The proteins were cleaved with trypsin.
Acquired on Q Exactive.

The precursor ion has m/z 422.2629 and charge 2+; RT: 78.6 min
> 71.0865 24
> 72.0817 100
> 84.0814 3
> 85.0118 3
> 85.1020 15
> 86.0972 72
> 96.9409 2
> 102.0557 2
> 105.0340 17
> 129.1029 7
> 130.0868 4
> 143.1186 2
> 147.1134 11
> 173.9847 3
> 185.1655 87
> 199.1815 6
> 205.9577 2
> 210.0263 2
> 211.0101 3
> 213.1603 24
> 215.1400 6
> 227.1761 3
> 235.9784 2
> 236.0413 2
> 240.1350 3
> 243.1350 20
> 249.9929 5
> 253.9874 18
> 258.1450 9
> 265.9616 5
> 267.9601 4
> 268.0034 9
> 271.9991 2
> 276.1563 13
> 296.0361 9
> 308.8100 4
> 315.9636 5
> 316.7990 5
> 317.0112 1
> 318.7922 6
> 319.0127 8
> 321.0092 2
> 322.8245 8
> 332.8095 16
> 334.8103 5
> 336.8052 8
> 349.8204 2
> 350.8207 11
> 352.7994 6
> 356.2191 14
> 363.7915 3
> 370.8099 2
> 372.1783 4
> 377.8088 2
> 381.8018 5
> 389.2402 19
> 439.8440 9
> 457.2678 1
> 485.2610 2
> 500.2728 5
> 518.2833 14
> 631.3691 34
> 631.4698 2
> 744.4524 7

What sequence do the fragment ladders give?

Taking the precursor at m/z 422.2629 with its charge of 2+, we get a neutral mass of 842.511 Da.

y-ion series, C-terminus onward, starting at 19.018 (water plus a proton):
y1 147.1134: +128.0956 = K
y2 276.1563: +129.0429 = E
y3 389.2402: +113.0839 = L/I
y4 518.2833: +129.0431 = E
y5 631.3691: +113.0858 = L/I
y6 744.4524: +113.0833 = L/I
Difference between MH+ and the last y ion: 99.07 = V

The peptide VLIELEK is the match, with a theoretical mass of 842.511 Da. The mass differences alone cannot distinguish L from I.

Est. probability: 99%
Annotation: 72.0817 V immonium; 185.1655 a2; 86.0972 L/I immonium; 631.3691 y5; 213.1603 b2; 243.1350 internal IE; 389.2402 y3; 356.2191 internal LIE; 518.2833 y4; 276.1563 y2; 147.1134 y1; 258.1450 y2-H2O; 744.4524 y6; 129.1029 y1-H2O; 199.1815 internal LI-CO; 215.1400 internal IE-CO; 500.2728 y4-H2O; 130.0868 y1-NH3; 372.1783 internal ELE; 84.0814 K-NH3 immonium; 227.1761 internal LI; 485.2610 internal IELE; 102.0557 E immonium